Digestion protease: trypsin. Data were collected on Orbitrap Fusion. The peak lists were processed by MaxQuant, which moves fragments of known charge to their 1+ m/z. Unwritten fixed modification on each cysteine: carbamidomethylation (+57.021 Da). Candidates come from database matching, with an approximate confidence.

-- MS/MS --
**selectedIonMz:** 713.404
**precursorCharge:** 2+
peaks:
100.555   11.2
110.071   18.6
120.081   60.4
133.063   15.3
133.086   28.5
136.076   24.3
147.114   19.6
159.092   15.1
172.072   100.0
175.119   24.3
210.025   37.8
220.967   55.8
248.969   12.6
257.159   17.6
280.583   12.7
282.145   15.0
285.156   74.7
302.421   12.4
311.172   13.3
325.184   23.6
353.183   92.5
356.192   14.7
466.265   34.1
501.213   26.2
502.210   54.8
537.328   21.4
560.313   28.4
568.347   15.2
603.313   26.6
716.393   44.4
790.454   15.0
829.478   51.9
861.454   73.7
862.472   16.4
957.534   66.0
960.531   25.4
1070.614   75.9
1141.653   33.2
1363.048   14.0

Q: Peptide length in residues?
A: Residue count: 13.

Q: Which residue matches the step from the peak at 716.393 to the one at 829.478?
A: The gap is 113.085, which matches leucine or isoleucine (L/I), residue mass 113.084.

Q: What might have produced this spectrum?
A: GNLALQILEAVER [very strong, 99%]

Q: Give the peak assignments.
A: 175.119 is y(1), 603.313 is y(5), 716.393 is y(6), 829.478 is y(7), 957.534 is y(8), 1070.614 is y(9), 1141.653 is y(10), 172.072 is b(2), 285.156 is b(3), 356.192 is b(4), 257.159 is a(3)

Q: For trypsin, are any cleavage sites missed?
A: Missed sites: 0.

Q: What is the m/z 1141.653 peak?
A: Peak m/z 1141.653 -> y(10): the last 10 residues (ALQILEAVER), charge 1+.

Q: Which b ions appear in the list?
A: b2, b3 and b4.